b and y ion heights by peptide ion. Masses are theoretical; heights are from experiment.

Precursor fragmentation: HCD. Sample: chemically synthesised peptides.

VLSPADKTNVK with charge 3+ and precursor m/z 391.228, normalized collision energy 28
147.113 9 y1
213.160 10 b2
246.181 2 y2
352.701 1 y6^2
360.224 2 y3
388.219 5 y7^2
436.745 100 y8^2
461.272 7 y4
480.261 62 y9^2
536.803 10 y10^2
589.367 8 y5
704.394 17 y6
775.431 25 y7
872.484 17 y8
959.516 1 y9

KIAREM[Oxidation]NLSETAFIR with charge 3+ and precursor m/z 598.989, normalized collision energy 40
175.119 87 y1
242.186 4 b2
288.203 19 y2
373.205 6 b6^2
430.226 14 b7^2
435.271 32 y3
469.325 4 b4
486.768 4 b8^2
506.309 42 y4
530.284 3 b9^2
598.367 5 b5
607.356 78 y5
736.399 58 y6
745.403 64 b6
754.382 3 b13^2
777.391 17 y13^2
823.431 100 y7
833.933 10 y14^2
859.445 12 b7
936.515 9 y8
972.530 5 b8
1050.558 6 y9

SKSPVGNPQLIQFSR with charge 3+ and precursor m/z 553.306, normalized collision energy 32
175.119 9 y1
216.134 24 b2
262.151 9 y2
269.143 2 y4^2
303.166 8 b3
325.685 4 y5^2
384.206 10 b8^2
400.219 2 b4
409.219 32 y3
448.235 8 b9^2
494.782 59 y8^2
499.287 8 b5
504.777 5 b10^2
537.278 86 y4
556.309 6 b6
650.362 100 y5
670.352 43 b7
678.375 3 y12^2
721.891 4 y13^2
763.446 94 y6
767.405 3 b8
891.505 14 y7
895.463 17 b9
988.557 16 y8
1008.547 11 b10
1159.622 3 y10

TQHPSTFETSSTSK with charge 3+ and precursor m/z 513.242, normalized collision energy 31
147.113 12 y1
230.114 7 b2
234.145 17 y2
255.132 1 y5^2
305.656 6 y6^2
326.656 2 b6^2
335.193 12 y3
367.172 37 b3
400.190 6 b7^2
422.225 23 y4
443.711 1 y8^2
464.225 4 b4
464.712 4 b8^2
509.257 45 y5
515.235 4 b9^2
551.257 6 b5
586.278 4 y11^2
610.304 100 y6
652.305 35 b6
739.347 57 y7
799.373 21 b7
886.415 10 y8
928.416 12 b8
987.463 2 y9

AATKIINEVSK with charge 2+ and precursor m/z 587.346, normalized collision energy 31
143.081 18 b2
147.113 23 y1
234.145 59 y2
244.129 21 b3
333.213 17 y3
372.224 10 b4
421.243 4 b8^2
462.256 7 y4
465.785 40 y8^2
485.308 32 b5
514.293 4 b10^2
516.308 77 y9^2
551.827 31 y10^2
576.299 33 y5
598.392 12 b6
689.383 80 y6
712.435 4 b7
802.467 100 y7
841.478 21 b8
930.562 22 y8
940.546 14 b9
1027.578 5 b10
1031.609 18 y9

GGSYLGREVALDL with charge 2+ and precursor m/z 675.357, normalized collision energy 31
115.050 1 b2
132.102 24 y1
202.082 8 b3
247.129 100 y2
346.180 2 b7^2
360.213 10 y3
365.146 8 b4
410.701 2 b8^2
431.250 4 y4
478.230 6 b5
495.754 8 b10^2
552.296 2 b11^2
609.809 2 b12^2
691.352 5 b7
815.462 2 y7
820.395 17 b8
872.484 37 y8
919.463 37 b9
985.568 17 y9
990.500 76 b10
1103.584 48 b11
1148.631 3 y10
1218.611 21 b12